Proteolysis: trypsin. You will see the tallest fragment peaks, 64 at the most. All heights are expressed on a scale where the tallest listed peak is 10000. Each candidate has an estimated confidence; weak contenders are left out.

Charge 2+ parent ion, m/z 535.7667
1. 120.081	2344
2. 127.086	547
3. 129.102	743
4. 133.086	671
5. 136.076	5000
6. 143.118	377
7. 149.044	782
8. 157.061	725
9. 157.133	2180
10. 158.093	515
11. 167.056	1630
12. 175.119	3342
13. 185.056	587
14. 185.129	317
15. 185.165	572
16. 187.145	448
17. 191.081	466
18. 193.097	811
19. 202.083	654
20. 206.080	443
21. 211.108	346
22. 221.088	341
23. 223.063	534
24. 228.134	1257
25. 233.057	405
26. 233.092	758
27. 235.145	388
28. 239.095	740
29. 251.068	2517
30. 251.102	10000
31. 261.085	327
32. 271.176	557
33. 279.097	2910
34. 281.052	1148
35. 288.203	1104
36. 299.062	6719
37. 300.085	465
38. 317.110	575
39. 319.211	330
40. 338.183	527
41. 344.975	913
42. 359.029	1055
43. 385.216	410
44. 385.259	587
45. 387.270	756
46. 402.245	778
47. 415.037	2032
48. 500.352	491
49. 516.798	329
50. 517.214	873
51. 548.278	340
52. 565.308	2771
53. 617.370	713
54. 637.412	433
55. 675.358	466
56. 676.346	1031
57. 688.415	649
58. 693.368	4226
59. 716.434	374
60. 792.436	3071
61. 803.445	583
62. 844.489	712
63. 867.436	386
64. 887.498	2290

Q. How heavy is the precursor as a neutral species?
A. Neutral mass = 2 × (m/z − 1.00728) = 1069.519 Da.

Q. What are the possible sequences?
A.
  DYVQYNIR | near certain, 99%

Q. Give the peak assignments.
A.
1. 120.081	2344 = ?
2. 127.086	547 = ?
3. 129.102	743 = ?
4. 133.086	671 = ?
5. 136.076	5000 = imm Y
6. 143.118	377 = ?
7. 149.044	782 = ?
8. 157.061	725 = ?
9. 157.133	2180 = ?
10. 158.093	515 = y1-NH3+
11. 167.056	1630 = ?
12. 175.119	3342 = y1+
13. 185.056	587 = ?
14. 185.129	317 = ?
15. 185.165	572 = ?
16. 187.145	448 = ?
17. 191.081	466 = ?
18. 193.097	811 = ?
19. 202.083	654 = ?
20. 206.080	443 = ?
21. 211.108	346 = ?
22. 221.088	341 = ?
23. 223.063	534 = ?
24. 228.134	1257 = internal VQ
25. 233.057	405 = ?
26. 233.092	758 = ?
27. 235.145	388 = ?
28. 239.095	740 = ?
29. 251.068	2517 = ?
30. 251.102	10000 = a2+
31. 261.085	327 = b2-H2O+
32. 271.176	557 = y2-NH3+
33. 279.097	2910 = b2+
34. 281.052	1148 = ?
35. 288.203	1104 = y2+
36. 299.062	6719 = ?
37. 300.085	465 = ?
38. 317.110	575 = ?
39. 319.211	330 = ?
40. 338.183	527 = ?
41. 344.975	913 = ?
42. 359.029	1055 = ?
43. 385.216	410 = y3-NH3+
44. 385.259	587 = ?
45. 387.270	756 = ?
46. 402.245	778 = y3+
47. 415.037	2032 = ?
48. 500.352	491 = ?
49. 516.798	329 = ?
50. 517.214	873 = ?
51. 548.278	340 = y4-NH3+
52. 565.308	2771 = y4+
53. 617.370	713 = ?
54. 637.412	433 = ?
55. 675.358	466 = ?
56. 676.346	1031 = y5-NH3+
57. 688.415	649 = ?
58. 693.368	4226 = y5+
59. 716.434	374 = ?
60. 792.436	3071 = y6+
61. 803.445	583 = ?
62. 844.489	712 = ?
63. 867.436	386 = ?
64. 887.498	2290 = ?

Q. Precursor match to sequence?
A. The deviation from the calculated m/z of 535.7669 is -0.4 ppm.